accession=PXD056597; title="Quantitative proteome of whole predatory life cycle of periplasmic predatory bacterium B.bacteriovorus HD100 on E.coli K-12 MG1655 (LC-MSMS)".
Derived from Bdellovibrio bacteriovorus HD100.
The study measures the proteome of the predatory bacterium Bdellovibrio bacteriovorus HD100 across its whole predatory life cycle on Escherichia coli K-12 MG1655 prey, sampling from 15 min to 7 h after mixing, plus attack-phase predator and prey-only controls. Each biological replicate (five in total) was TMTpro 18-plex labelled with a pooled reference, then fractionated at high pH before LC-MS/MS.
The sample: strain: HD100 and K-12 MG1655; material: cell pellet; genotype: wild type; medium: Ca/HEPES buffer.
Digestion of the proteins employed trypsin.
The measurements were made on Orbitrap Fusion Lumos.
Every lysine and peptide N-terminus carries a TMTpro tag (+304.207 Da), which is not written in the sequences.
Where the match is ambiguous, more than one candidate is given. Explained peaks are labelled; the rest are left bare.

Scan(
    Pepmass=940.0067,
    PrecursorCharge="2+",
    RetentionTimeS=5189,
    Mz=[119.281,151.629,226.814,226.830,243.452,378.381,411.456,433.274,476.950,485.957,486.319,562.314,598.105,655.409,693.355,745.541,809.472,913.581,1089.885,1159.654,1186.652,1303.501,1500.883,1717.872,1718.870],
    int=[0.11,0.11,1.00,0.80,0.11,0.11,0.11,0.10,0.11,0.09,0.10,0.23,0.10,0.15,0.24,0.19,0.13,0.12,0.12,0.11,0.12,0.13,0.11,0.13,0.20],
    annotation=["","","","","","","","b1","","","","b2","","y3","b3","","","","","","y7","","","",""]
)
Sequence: QEMPWTFGFK
Match confidence: 90%
Other possibilities: n/a
Modified residues: only the fixed ones; Molecular formula: C77[13C]14H133N15[15N]4O21S; Explained intensity: 17%; Backbone bonds with an ion: 4 of 9; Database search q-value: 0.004